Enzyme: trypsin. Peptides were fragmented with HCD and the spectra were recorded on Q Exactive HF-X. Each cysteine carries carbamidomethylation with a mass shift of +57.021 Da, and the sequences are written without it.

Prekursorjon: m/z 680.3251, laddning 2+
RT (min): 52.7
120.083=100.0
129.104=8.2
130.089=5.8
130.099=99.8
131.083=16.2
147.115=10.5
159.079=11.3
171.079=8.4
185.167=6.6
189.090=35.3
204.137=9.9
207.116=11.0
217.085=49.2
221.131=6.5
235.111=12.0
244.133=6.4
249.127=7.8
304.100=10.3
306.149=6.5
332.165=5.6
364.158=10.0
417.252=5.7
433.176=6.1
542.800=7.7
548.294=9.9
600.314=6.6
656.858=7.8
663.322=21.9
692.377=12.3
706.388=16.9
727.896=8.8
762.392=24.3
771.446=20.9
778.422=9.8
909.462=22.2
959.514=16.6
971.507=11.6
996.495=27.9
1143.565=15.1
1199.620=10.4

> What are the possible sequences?
SEFSFVDMNGVK (0.99)

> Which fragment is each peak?
- F immonium, 120.083
- y1-H2O+, 129.104
- y1-NH3+, 130.089
- y1+, 147.115
- a2+, 189.090
- int FS-CO, 207.116
- b2+, 217.085
- int FS, 235.111
- y6++, 332.165
- b3+, 364.158
- y4+, 417.252
- b4-H2O+, 433.176
- y5+, 548.294
- y6+, 663.322
- y7+, 762.392
- y8+, 909.462
- y9+, 996.495
- y10+, 1143.565

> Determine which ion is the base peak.
You are looking at F immonium at m/z 120.083, which corresponds to the immonium ion of phenylalanine.

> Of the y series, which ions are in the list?
y1, y4, y5, y6, y7, y8, y9 and y10.

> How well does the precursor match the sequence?
The error is +13.2 ppm relative to the theoretical m/z of 680.3161.

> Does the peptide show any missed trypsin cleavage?
None present.